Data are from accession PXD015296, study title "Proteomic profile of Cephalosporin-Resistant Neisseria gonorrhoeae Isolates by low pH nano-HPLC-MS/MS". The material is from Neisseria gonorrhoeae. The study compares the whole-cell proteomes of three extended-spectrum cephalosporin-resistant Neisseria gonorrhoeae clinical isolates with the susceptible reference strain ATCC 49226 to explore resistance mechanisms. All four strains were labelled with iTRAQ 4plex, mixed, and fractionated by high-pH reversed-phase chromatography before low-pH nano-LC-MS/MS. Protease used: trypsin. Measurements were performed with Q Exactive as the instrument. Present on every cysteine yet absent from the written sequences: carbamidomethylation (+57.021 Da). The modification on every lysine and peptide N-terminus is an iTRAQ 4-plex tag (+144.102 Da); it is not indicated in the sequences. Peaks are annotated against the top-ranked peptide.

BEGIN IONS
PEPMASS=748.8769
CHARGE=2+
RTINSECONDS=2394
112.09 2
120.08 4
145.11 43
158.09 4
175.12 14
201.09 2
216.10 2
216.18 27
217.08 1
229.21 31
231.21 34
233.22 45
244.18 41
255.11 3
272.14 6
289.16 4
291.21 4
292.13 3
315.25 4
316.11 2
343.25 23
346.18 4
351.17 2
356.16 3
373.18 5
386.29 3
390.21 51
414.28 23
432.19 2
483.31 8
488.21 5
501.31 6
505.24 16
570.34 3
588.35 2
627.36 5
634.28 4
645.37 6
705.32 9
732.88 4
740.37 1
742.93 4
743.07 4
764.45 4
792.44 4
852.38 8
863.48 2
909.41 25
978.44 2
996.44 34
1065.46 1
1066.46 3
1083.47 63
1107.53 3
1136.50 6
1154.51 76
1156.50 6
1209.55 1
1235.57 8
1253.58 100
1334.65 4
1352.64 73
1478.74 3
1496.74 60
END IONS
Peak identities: y1 = 175.12, y2 = 289.16, y3 = 390.21, y4 = 505.24, y5 = 634.28, y6 = 705.32, y7 = 852.38, y8 = 909.41, y9 = 996.44, y10 = 1083.47, y11 = 1154.51, y12 = 1253.58, b1 = 244.18, b2 = 343.25, b3 = 414.28, b4 = 501.31, b5 = 588.35, b6 = 645.37, b7 = 792.44, b8 = 863.48, y1-NH3 = 158.09, y2-NH3 = 272.14, y3-NH3 = 373.18, y4-NH3 = 488.21, y10-H2O = 1065.46, y11-H2O = 1136.50, y12-H2O = 1235.57, b4-H2O = 483.31, b5-H2O = 570.34, b6-H2O = 627.36, a1 = 216.18, a2 = 315.25, a3 = 386.29, a7 = 764.45, p = 1496.74, int AE = 201.09, int TN = 216.10, int DT = 217.08, int SGF = 292.13, int AED = 316.11, immonium R-NH3 = 112.09, immonium F = 120.08, cleaved tag = 145.11
Sequence: VVASSGFAEDTNR (confidence 99%)
Formula: C60[13C]3H101N18[15N]O23
Precursor error: +0.3 ppm
Explained intensity: 75%
Bond coverage: 12 of 12
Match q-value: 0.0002
Order taken from the database: none